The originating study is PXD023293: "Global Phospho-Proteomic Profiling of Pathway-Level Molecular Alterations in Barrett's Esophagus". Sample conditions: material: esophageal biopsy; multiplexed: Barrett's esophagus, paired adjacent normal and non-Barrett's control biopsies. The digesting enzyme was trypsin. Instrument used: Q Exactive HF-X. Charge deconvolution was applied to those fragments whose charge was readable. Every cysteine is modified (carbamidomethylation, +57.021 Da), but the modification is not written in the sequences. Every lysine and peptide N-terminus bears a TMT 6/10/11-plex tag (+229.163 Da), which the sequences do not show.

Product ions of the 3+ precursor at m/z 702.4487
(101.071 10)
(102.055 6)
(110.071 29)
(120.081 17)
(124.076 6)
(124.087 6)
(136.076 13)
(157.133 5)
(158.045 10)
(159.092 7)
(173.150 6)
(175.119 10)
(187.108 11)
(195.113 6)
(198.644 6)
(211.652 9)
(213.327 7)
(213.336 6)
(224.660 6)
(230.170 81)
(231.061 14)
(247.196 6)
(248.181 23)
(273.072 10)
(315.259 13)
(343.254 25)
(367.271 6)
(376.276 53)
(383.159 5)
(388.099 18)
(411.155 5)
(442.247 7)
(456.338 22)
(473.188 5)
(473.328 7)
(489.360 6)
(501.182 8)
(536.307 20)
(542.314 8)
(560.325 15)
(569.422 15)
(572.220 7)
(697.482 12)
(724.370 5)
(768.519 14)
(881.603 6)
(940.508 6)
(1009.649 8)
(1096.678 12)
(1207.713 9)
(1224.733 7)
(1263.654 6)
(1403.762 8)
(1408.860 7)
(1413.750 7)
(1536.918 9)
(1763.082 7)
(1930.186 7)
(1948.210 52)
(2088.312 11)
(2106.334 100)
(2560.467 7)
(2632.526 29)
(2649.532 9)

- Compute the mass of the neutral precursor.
  Mass (neutral) 2104.324 Da, computed as (m/z − 1.00728) × 3.

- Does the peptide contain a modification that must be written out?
  No, none.

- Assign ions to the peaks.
  376.276 y1 +K | 367.271 y2^2 +K | 1224.733 y6 | 1408.860 y8 +AI | 1536.918 y9 +Q | 1763.082 y11 +LL | 343.254 b1 +L | 456.338 b2 +L | 569.422 b3 +L | 697.482 b4 +Q | 768.519 b5 +A | 881.603 b6 +I | 1207.713 y6-NH3 | 315.259 a1 | 101.071 Imm-Q | 102.055 Imm-E | 120.081 Imm-F | 230.170 intact tag

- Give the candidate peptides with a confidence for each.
  LLLQAIQSFEKK
Certainty: very high